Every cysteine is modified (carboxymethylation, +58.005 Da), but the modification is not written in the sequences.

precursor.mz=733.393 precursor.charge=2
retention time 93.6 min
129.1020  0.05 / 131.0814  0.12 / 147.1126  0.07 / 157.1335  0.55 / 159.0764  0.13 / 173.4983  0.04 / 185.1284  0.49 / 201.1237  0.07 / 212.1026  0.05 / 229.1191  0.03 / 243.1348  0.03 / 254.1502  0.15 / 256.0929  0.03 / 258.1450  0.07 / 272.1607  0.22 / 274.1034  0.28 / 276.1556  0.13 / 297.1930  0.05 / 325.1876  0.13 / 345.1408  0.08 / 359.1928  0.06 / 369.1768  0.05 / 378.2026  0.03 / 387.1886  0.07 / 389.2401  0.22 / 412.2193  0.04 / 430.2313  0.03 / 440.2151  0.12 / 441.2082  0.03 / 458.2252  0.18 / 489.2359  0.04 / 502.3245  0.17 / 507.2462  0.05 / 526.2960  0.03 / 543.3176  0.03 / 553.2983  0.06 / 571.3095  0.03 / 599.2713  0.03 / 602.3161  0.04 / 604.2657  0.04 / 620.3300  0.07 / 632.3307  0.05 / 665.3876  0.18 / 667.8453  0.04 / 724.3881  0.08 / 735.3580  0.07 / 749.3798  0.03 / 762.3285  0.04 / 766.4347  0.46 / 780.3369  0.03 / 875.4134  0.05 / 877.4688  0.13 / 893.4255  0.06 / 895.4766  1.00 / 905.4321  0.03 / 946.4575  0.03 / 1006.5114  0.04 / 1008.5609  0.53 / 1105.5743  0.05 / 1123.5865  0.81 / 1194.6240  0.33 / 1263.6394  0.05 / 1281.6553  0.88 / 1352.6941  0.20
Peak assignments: 147.11 = y1 +K, 276.16 = y2 +E, 389.24 = y3 +L, 502.32 = y4 +L, 665.39 = y5 +Y, 766.43 = y6 +T, 895.48 = y7 +E, 1008.56 = y8 +I, 1123.59 = y9 +D, 1194.62 = y10 +A, 1281.66 = y11 +S, 1352.69 = y12 +A, 185.13 = b2 +LA, 272.16 = b3 +S, 458.23 = b5 +AD, 571.31 = b6 +I, 129.10 = y1-H2O, 258.15 = y2-H2O, 877.47 = y7-H2O, 1105.57 = y9-H2O, 1263.64 = y11-H2O, 632.33 = y11-H2O²⁺, 667.85 = y12-H2O²⁺, 254.15 = b3-H2O, 325.19 = b4-H2O, 440.22 = b5-H2O, 553.30 = b6-H2O, 946.46 = b9-H2O, 157.13 = a2, 430.23 = a5, 543.32 = a6, 724.39 = precursor-H2O²⁺, 131.08 = AS-CO internal, 159.08 = AS internal, 201.12 = DI-CO internal, 229.12 = DI internal, 243.13 = IE internal, 256.09 = SAD-H2O internal, 274.10 = SAD internal, 345.14 = ASAD internal, 378.20 = TYL internal, 387.19 = SADI internal, 507.25 = IETY internal
Matches:
1. LASADIETYLLEK (prob. 0.99)
Intensity explained: 90% | Backbone bonds with an ion: 12 of 12 | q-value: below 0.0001 | Residues the ladder does not order: none

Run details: The material is from Sus scrofa. Digest: trypsin. Instrument used: Orbitrap Fusion.